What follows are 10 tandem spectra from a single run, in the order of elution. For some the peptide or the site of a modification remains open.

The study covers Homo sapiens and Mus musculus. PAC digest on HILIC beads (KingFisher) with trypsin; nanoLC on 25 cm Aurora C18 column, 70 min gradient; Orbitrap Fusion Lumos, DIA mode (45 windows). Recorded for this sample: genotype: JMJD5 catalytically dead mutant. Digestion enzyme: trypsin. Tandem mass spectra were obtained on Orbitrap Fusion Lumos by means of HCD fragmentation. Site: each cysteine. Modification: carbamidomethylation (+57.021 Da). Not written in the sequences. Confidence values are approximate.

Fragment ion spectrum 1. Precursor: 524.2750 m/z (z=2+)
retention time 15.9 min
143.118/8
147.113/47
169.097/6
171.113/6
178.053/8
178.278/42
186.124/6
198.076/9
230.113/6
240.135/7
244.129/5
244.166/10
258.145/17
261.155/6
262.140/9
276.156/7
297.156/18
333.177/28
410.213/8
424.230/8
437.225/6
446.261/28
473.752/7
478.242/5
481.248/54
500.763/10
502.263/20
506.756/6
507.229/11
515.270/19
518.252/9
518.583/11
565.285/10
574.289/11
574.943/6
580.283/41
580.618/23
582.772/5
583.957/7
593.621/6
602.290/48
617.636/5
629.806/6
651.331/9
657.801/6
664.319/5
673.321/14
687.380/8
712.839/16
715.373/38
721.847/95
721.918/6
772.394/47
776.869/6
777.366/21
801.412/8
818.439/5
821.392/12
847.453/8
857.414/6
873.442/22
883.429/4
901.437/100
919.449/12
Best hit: TQRSEIGEK
Conf.: very strong, 99%
Species: Homo sapiens
Explained peaks: 147.113 = y1 +K, 276.156 = y2 +E, 333.177 = y3 +G, 446.261 = y4 +I, 818.439 = y7 +RSE, 473.752 = y8²⁺ +Q, 230.113 = b2 +TQ, 602.290 = b5 +RSE, 715.373 = b6 +I, 772.394 = b7 +G, 901.437 = b8 +E, 258.145 = y2-H2O, 801.412 = y7-NH3, 883.429 = b8-H2O, 687.380 = a6, 873.442 = a8, 515.270 = precursor-H2O²⁺

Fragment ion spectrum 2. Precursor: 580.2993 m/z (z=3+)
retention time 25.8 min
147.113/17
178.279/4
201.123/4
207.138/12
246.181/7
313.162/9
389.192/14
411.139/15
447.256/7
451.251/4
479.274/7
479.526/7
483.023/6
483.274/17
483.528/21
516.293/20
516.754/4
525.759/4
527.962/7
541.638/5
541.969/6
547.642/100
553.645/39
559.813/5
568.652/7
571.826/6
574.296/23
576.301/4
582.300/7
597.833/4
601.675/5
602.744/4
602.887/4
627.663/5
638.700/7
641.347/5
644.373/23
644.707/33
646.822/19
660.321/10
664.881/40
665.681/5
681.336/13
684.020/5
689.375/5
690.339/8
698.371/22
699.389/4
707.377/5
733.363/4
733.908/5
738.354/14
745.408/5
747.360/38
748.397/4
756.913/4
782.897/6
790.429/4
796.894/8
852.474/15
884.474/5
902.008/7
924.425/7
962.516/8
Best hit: SRS[Phospho]PLRATTLESNVK
Conf.: strong, 90%
Alternative assignments: S[Phospho]RSPLRATTLESNVK (very weak, 5%)
Explained peaks for the leading candidate: 147.113 = y1 +K, 246.181 = y2 +V, 447.256 = y4 +SN, 576.301 = y5 +E, 790.429 = y7 +TL, 962.516 = y9 +AT, 559.813 = y10²⁺ +R, 664.881 = y12²⁺ +PL, 411.139 = b3 +SRS[Phospho], 389.192 = b6²⁺ +PLR, 525.759 = b9²⁺ +ATT, 582.300 = b10²⁺ +L, 646.822 = b11²⁺ +E, 690.339 = b12²⁺ +S, 747.360 = b13²⁺ +N, 796.894 = b14²⁺ +V, 699.389 = y13-H3PO4²⁺, 313.162 = b3-H3PO4, 516.754 = b9-H2O²⁺, 597.833 = b11-H3PO4²⁺, 641.347 = b12-H3PO4²⁺, 681.336 = b12-H2O²⁺, 698.371 = b13-H3PO4²⁺, 738.354 = b13-H2O²⁺, 547.642 = precursor-H3PO4³⁺, 574.296 = precursor-H2O³⁺

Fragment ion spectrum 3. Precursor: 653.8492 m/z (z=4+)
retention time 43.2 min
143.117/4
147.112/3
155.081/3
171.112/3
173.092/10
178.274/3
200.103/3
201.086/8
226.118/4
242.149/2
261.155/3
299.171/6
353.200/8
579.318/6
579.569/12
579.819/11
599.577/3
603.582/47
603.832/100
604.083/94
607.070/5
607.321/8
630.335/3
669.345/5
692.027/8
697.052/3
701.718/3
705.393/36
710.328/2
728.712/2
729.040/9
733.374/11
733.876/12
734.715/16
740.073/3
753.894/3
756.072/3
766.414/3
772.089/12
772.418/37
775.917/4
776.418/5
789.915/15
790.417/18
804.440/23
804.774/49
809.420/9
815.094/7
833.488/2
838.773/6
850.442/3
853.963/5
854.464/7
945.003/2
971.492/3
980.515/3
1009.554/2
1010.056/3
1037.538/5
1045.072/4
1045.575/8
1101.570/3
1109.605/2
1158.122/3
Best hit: AEPPQ[Deamidated]AMNALMRLNQLKPGLQYK
Conf.: very weak, 25%
Alternative assignments: AEPPQAMN[Deamidated]ALMRLNQLKPGLQYK (very weak, 25%); AEPPQAMNALMRLN[Deamidated]QLKPGLQYK (very weak, 15%); something else (very weak, 35%)
Explained peaks for the leading candidate: 147.112 = y1 +K, 705.393 = y6, 353.200 = y6²⁺, 833.488 = y7 +K, 1009.554 = y17²⁺, 1045.072 = y18²⁺ +A, 697.052 = y18³⁺, 1109.605 = y19²⁺ +Q[Deamidated], 740.073 = y19³⁺, 1158.122 = y20²⁺ +P, 772.418 = y20³⁺, 804.774 = y21³⁺ +P, 201.086 = b2 +AE, 173.092 = a2, 299.171 = int NAL, 1010.056 = y17²⁺ 13C, 1045.575 = y18²⁺ 13C

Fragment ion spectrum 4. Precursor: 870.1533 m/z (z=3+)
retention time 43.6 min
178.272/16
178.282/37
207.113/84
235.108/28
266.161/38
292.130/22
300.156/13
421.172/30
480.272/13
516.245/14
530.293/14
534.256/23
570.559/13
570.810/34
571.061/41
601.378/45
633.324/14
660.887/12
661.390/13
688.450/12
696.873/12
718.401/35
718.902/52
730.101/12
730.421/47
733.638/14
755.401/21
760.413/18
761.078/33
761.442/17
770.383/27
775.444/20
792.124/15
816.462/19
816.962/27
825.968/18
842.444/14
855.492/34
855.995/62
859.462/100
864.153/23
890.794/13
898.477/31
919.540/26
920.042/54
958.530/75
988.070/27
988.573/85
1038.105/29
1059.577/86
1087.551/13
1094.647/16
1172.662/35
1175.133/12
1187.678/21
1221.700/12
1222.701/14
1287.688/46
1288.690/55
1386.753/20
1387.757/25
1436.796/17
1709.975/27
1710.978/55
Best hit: SFGELVHKPLLVDLTVEEGQRLK picked at isotope +1
Conf.: very strong, 99%
Species: Homo sapiens
Explained peaks: 601.378 = y5, 730.421 = y6 +E, 859.462 = y7 +E, 958.530 = y8 +V, 1059.577 = y9 +T, 530.293 = y9²⁺, 1172.662 = y10 +L, 1287.688 = y11 +D, 1386.753 = y12 +V, 1709.975 = y15 +PLL, 855.492 = y15²⁺, 919.540 = y16²⁺ +K, 988.070 = y17²⁺ +H, 235.108 = b2 +SF, 292.130 = b3 +G, 421.172 = b4 +E, 534.256 = b5 +L, 633.324 = b6 +V, 770.383 = b7 +H, 898.477 = b8 +K, 1221.700 = b11 +PLL, 660.887 = b12²⁺ +V, 718.401 = b13²⁺ +D, 842.444 = y7-NH3, 516.245 = b5-H2O, 816.462 = b15-H2O²⁺, 207.113 = a2, 864.153 = precursor-NH3³⁺, 266.161 = int HK, 300.156 = int GEL, 661.390 = b12²⁺ 13C, 718.902 = b13²⁺ 13C, 816.962 = b15-H2O²⁺ 13C, 855.995 = y15²⁺ 13C, 920.042 = y16²⁺ 13C, 988.573 = y17²⁺ 13C, 1222.701 = b11 13C, 1288.690 = y11 13C, 1387.757 = y12 13C, 1710.978 = y15 13C

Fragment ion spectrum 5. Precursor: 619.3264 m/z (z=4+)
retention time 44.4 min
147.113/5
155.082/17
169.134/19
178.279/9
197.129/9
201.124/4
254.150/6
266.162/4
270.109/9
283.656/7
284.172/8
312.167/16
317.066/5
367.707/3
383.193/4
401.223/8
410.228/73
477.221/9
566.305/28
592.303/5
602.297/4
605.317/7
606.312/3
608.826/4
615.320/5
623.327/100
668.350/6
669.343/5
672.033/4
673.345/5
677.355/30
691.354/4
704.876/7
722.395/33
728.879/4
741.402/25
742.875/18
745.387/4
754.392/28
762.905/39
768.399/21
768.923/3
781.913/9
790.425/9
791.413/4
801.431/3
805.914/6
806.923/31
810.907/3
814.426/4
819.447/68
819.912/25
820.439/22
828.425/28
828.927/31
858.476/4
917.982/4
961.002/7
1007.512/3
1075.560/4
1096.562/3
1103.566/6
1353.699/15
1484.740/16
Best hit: [Carbamyl]-KPGDLSDELRISLGMPVGPNAHK
Conf.: strong, 90%
Explained peaks: 147.113 = y1 +K, 284.172 = y2 +H, 566.305 = y5 +PNA, 283.656 = y5²⁺, 623.327 = y6 +G, 312.167 = y6²⁺, 722.395 = y7 +V, 819.447 = y8 +P, 410.228 = y8²⁺, 1007.512 = y10 +GM, 961.002 = y18²⁺, 1103.566 = y21²⁺ +GDL, 768.399 = y22³⁺ +P, 762.905 = b14²⁺, 828.425 = b15²⁺ +M, 266.162 = y2-H2O, 155.082 = b3-NH3²⁺, 754.392 = b14-NH3²⁺, 819.912 = b15-NH3²⁺, 169.134 = int PV-CO, 197.129 = int PV, 201.124 = int LS, 254.150 = int PVG, 270.109 = int PGD, 383.193 = int PGDL, 828.927 = b15²⁺ 13C

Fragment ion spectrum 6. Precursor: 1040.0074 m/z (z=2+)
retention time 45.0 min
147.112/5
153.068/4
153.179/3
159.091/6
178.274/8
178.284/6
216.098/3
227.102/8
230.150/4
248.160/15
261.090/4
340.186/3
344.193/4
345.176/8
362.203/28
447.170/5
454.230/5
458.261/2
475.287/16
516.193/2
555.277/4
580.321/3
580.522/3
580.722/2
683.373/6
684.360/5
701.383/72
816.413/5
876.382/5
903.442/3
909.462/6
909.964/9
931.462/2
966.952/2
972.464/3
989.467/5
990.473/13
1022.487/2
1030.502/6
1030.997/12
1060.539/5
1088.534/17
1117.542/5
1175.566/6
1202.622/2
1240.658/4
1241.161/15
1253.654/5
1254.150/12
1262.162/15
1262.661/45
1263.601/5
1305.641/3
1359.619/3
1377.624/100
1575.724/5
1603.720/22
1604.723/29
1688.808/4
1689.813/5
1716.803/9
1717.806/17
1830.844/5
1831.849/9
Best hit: MEWWSRLVSSDPEINTK picked at isotope +1
Conf.: very strong, 99%
Species: Homo sapiens
Explained peaks: 147.112 = y1 +K, 248.160 = y2 +T, 362.203 = y3 +N, 475.287 = y4 +I, 701.383 = y6 +PE, 816.413 = y7 +D, 903.442 = y8 +S, 990.473 = y9 +S, 1202.622 = y11 +LV, 909.462 = y15²⁺, 261.090 = b2 +ME, 447.170 = b3 +W, 876.382 = b6 +WSR, 989.467 = b7 +L, 1088.534 = b8 +V, 1175.566 = b9 +S, 1377.624 = b11 +SD, 1603.720 = b13 +PE, 1716.803 = b14 +I, 1830.844 = b15 +N, 230.150 = y2-H2O, 344.193 = y3-H2O, 345.176 = y3-NH3, 458.261 = y4-NH3, 683.373 = y6-H2O, 684.360 = y6-NH3, 972.464 = y9-H2O, 1359.619 = b11-H2O, 1060.539 = a8, 1575.724 = a13, 1688.808 = a14, 1030.502 = precursor-H2O²⁺, 1030.997 = precursor-NH3²⁺, 216.098 = int NT, 227.102 = int PE, 340.186 = int PEI, 454.230 = int PEIN, 555.277 = int PEINT, 159.091 = immonium W, 909.964 = y15²⁺ 13C, 1604.723 = b13 13C, 1689.813 = a14 13C, 1717.806 = b14 13C, 1831.849 = b15 13C

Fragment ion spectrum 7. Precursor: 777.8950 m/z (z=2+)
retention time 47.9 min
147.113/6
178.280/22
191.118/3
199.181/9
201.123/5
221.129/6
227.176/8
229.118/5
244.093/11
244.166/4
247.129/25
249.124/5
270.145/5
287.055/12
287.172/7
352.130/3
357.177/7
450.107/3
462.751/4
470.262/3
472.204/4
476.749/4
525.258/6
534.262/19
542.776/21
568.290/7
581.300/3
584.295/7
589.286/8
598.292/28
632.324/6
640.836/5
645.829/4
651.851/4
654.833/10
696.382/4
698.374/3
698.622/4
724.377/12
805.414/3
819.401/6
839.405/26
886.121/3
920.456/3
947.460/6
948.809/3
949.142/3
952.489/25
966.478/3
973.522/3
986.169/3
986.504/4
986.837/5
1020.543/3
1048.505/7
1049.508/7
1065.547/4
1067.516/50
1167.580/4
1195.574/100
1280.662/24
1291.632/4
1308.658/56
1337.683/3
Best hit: FTYRGVDLDQLLD
Conf.: very strong, 99%
Explained peaks: 247.129 = y2 +LD, 249.124 = b2 +FT, 568.290 = b4 +YR, 724.377 = b6 +GV, 839.405 = b7 +D, 952.489 = b8 +L, 476.749 = b8²⁺, 1067.516 = b9 +D, 534.262 = b9²⁺, 1195.574 = b10 +Q, 598.292 = b10²⁺, 1308.658 = b11 +L, 654.833 = b11²⁺, 229.118 = y2-H2O, 470.262 = y4-H2O, 698.374 = y6-H2O, 1049.508 = b9-H2O, 525.258 = b9-H2O²⁺, 589.286 = b10-H2O²⁺, 1291.632 = b11-NH3, 645.829 = b11-H2O²⁺, 221.129 = a2, 696.382 = a6, 1167.580 = a10, 1280.662 = a11, 199.181 = int LL-CO, 227.176 = int LL, 244.093 = int DQ, 357.177 = int LDQ, 472.204 = int DLDQ

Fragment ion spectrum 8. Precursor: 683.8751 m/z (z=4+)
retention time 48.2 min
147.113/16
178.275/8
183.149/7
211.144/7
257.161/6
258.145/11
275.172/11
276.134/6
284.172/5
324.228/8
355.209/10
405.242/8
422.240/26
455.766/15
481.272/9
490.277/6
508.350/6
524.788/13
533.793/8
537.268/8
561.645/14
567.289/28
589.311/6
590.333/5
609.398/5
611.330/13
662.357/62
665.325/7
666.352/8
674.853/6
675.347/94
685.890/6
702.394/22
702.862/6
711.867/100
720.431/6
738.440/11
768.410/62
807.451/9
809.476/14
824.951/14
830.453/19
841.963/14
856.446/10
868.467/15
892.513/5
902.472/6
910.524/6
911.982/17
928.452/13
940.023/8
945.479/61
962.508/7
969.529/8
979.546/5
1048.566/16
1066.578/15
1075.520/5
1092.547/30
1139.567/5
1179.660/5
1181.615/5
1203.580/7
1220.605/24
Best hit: PLILATEATSSLLGGMRNQIVPDAHK
Conf.: very strong, 99%
Species: Homo sapiens
Explained peaks: 147.113 = y1 +K, 284.172 = y2 +H, 355.209 = y3 +A, 567.289 = y5 +PD, 666.352 = y6 +V, 711.867 = y13²⁺, 768.410 = y14²⁺ +L, 824.951 = y15²⁺ +L, 868.467 = y16²⁺ +S, 911.982 = y17²⁺ +S, 962.508 = y18²⁺ +T, 211.144 = b2 +PL, 324.228 = b3 +I, 508.350 = b5 +LA, 609.398 = b6 +T, 738.440 = b7 +E, 809.476 = b8 +A, 910.524 = b9 +T, 702.862 = y13-H2O²⁺, 720.431 = b7-H2O, 892.513 = b9-H2O, 979.546 = b10-H2O, 1066.578 = b11-H2O, 1179.660 = b12-H2O, 183.149 = a2

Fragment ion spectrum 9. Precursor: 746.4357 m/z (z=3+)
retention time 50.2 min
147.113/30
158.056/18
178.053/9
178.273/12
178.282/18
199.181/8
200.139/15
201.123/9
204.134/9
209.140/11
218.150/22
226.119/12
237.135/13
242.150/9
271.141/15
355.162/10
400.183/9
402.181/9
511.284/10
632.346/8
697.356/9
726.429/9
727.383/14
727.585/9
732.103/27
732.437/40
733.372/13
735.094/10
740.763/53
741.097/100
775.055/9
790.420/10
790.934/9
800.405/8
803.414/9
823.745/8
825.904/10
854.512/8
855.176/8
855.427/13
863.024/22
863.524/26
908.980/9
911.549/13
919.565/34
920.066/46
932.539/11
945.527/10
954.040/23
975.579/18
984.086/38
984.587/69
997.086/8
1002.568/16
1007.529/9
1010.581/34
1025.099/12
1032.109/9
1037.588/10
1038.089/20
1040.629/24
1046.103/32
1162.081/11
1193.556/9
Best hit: [Carbamyl]-NLELNGLILRERDLTILAK
Conf.: weak, 40%
Alternative assignments: something else (weak, 60%)
Explained peaks: 147.113 = y1 +K, 218.150 = y2 +A, 863.024 = y15²⁺, 919.565 = y16²⁺ +L, 984.086 = y17²⁺ +E, 1040.629 = y18²⁺ +L, 158.056 = b1 +[Carbamyl]-N, 271.141 = b2 +L, 400.183 = b3 +E, 954.040 = b16²⁺, 1010.581 = b17²⁺ +L, 1046.103 = b18²⁺ +A, 200.139 = y2-H2O, 201.123 = y2-NH3, 854.512 = y15-NH3²⁺, 975.579 = y17-NH3²⁺, 1032.109 = y18-NH3²⁺, 945.527 = b16-NH3²⁺, 1037.588 = b18-NH3²⁺, 740.763 = precursor-NH3³⁺, 741.097 = precursor-NH3³⁺ 13C, 863.524 = y15²⁺ 13C, 920.066 = y16²⁺ 13C, 984.587 = y17²⁺ 13C, 1038.089 = b18-NH3²⁺ 13C

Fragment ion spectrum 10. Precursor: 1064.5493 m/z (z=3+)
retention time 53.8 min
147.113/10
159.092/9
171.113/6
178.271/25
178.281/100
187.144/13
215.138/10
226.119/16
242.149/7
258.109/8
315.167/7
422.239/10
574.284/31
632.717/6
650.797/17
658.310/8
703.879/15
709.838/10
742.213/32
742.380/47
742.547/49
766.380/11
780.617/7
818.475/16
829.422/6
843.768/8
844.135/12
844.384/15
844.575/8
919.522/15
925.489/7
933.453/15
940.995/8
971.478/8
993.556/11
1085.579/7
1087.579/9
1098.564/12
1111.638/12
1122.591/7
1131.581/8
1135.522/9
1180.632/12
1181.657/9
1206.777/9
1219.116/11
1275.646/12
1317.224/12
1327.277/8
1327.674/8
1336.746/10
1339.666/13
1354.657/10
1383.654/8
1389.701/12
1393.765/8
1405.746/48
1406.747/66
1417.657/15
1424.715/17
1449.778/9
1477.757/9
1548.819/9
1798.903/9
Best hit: EQGVLTGMNETSAVIIAAPQ[Deamidated]NFTPSVIFQK
Conf.: moderate, 75%
Alternative assignments: EQGVLTGMNETSAVIIAAPQN[Deamidated]FTPSVIFQK (very weak, 10%); something else (very weak, 15%)
Species: Homo sapiens
Explained peaks for the leading candidate: 147.113 = y1 +K, 422.239 = y3 +FQ, 818.475 = y7, 919.522 = y8 +T, 1180.632 = y10 +NF, 1406.747 = y12 +PQ[Deamidated], 703.879 = y12²⁺, 1477.757 = y13 +A, 1548.819 = y14 +A, 1389.701 = y26²⁺, 258.109 = b2 +EQ, 1417.657 = b14, 766.380 = y14-NH3²⁺, 1122.591 = y21-H2O²⁺